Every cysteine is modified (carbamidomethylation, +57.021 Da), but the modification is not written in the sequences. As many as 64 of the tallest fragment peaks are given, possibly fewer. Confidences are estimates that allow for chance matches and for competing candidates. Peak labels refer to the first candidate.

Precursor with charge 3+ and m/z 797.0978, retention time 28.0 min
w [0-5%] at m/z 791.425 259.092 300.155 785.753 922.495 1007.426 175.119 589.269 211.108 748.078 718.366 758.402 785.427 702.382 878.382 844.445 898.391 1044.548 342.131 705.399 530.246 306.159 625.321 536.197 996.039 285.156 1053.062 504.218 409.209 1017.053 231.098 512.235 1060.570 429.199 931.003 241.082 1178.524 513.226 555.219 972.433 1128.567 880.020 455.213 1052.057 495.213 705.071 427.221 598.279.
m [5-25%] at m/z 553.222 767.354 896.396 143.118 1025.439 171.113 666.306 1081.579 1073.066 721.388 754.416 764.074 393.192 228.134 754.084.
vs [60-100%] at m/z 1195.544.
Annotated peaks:
- 211.11: b2-17
- 228.13: b2
- 259.09: y2-18
- 285.16: b3
- 702.38: y18(3+)
- 718.37: y12(2+)
- 721.39: y19(3+)
- 764.07: y20(3+)
- 791.43: precursor-17(3+)
- 844.45: y14-17(2+)
- 880.02: b16(2+)
- 898.39: y7-17
- 922.50: y16-17(2+)
- 931.00: y16(2+)
- 972.43: y8
- 996.04: y17-17(2+)
- 1044.55: y18-17(2+)
- 1053.06: y18(2+)
- 1073.07: y19-17(2+)
- 1081.58: y19(2+)
Best hit: VQGPFGVIRPPLRGQRPQEEE [fairly confident, 90%]
Modified residues: none | Explained intensity: 21% | Cleavages seen: 7 of 20 | Cleavage: one end was not made by the enzyme

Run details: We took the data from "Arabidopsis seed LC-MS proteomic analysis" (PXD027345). Organism: Arabidopsis thaliana. Sample details: strain: Columbia-0; material: germinating seeds; genotype: wild type; extract: total protein, chloroform/methanol precipitation, tryptic digest. Protein digestion was performed with trypsin. How were the spectra acquired? On Q Exactive HF, using HCD.